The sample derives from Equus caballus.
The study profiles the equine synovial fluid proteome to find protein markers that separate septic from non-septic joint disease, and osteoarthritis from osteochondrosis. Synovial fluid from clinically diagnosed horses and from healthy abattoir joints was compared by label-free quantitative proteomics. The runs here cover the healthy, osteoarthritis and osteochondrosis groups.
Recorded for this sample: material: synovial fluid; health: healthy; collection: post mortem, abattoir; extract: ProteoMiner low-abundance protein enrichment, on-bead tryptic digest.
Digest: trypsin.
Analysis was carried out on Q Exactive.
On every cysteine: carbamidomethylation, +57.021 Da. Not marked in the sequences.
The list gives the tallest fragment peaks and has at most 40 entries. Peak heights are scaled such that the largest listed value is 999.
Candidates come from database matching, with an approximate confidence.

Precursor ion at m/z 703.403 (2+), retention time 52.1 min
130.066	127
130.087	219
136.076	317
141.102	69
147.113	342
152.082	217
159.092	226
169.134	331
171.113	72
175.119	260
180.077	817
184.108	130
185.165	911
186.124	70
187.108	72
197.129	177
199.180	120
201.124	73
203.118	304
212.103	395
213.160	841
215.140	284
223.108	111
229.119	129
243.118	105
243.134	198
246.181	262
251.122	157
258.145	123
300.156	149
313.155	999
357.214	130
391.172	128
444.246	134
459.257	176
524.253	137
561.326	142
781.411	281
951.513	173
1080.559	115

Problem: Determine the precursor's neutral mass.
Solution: In daltons, 1404.791, from (m/z − 1.00728) × 2.

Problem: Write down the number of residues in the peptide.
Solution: 13 residues in total.

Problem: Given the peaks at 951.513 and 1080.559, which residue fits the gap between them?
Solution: With a residue mass of 129.043, glutamate (E) matches the gap of 129.046.

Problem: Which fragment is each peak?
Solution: 147.113: y(1); 246.181: y(2); 561.326: y(5); 781.411: y(7); 951.513: y(9); 1080.559: y(10); 213.160: b(2); 130.087: y(1)-NH3; 357.214: y(3)-H2O; 185.165: a(2); 300.156: internal LEG; 136.076: imm Y

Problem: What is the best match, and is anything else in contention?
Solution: VLLEGLGYSVEVK
Estimated confidence: 99%

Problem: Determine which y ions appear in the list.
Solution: y1, y2, y5, y7, y9 and y10.